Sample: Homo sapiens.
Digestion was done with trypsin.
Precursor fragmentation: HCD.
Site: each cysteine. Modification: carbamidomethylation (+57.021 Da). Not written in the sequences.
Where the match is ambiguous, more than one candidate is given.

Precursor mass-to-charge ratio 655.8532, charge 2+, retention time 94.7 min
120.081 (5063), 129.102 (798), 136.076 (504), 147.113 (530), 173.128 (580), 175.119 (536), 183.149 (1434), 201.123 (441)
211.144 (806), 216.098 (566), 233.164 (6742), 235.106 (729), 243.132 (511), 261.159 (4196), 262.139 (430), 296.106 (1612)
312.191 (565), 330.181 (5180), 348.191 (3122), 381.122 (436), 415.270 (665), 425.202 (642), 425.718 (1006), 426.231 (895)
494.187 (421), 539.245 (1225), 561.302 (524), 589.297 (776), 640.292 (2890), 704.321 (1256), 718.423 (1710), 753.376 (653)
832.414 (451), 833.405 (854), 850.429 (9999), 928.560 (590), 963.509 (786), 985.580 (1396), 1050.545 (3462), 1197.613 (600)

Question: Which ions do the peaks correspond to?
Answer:
y1 +K	147.113
y2 +D	262.139
y3 +Y	425.202
y4 +N	539.245
y5 +T	640.292
y6 +I	753.376
y7 +P	850.429
y7 2+	425.718
y8 +L	963.509
y9 +S	1050.545
y10 +F	1197.613
b2 +IF	261.159
b3 +S	348.191
y1-H2O	129.102
y7-H2O	832.414
y7-NH3	833.405
b3-H2O	330.181
a2	233.164
SL-CO internal	173.128
LP-CO internal	183.149
SL internal	201.123
LP internal	211.144
TN internal	216.098
FS internal	235.106
PIT internal	312.191
PITN internal	426.231
TNYD internal	494.187
PITNY internal	589.297
PITNYD internal	704.321
imm F	120.081
imm Y	136.076

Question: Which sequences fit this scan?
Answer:
1. IFSLPITNYDK | confident

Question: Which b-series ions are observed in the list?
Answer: b2 and b3.

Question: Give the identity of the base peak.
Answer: m/z 850.429 is assigned as y7, that is, the last 7 residues (PITNYDK), charge 1+.

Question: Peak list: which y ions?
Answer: y1, y2, y3, y4, y5, y6, y7, y8, y9 and y10.

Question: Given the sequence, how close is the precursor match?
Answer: Theory gives m/z 655.8532; the error is then 0.0 ppm.